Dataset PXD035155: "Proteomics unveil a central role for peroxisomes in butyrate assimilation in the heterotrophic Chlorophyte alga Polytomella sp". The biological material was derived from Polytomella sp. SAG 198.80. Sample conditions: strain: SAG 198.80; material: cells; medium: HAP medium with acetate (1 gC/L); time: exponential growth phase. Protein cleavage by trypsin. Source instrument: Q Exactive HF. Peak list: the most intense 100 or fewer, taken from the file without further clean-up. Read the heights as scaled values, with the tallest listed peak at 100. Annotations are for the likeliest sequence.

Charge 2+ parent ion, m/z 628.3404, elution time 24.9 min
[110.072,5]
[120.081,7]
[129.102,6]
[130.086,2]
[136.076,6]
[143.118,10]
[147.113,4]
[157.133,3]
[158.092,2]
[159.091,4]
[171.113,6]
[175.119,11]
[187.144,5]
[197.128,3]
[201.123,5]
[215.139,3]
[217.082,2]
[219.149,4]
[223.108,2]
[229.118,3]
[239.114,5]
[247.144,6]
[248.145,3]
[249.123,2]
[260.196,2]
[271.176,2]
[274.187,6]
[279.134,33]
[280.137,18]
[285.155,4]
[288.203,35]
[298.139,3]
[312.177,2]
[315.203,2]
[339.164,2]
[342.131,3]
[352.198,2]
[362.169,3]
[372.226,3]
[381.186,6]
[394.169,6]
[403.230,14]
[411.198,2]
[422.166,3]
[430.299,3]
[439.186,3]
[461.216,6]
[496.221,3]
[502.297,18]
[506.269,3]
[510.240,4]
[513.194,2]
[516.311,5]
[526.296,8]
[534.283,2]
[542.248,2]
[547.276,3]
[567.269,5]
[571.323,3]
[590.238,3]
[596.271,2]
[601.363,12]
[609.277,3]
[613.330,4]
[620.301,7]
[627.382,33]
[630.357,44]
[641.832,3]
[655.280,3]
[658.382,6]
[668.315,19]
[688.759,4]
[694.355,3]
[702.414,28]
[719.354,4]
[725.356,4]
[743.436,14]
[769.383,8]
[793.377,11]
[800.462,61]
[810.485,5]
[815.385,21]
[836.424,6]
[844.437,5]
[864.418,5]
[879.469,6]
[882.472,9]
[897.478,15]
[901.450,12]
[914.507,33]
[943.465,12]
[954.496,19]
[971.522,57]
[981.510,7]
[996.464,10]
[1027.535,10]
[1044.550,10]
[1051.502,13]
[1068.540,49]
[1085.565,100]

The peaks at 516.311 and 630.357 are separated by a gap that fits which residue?
Gap: 114.046 | Match: asparagine (N) | Residue mass: 114.043

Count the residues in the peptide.
12 residues.

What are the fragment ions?
y1 +R (175.119) | y2 +L (288.203) | y3 +D (403.230) | y4 +I (516.311) | y5 +N (630.357) | y6 +L (743.436) | y6^2+ (372.226) | y7 +G (800.462) | y8 +N (914.507) | y9 +G (971.522) | y10 +N (1085.565) | b2 +AV (171.113) | b3 +N (285.155) | y1-17 (158.092) | y2-17 (271.176) | y5-17 (613.330) | y8-17 (897.478) | y9-17 (954.496) | y10-17 (1068.540) | y10-18^2+ (534.283) | b9-17 (836.424) | a2 (143.118) | ID-28 internal (201.123) | ID internal (229.118)

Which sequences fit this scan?
AVNGNGLNIDLR 99%

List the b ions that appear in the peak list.
b2 and b3.

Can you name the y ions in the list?
y1, y2, y3, y4, y5, y6, y7, y8, y9 and y10.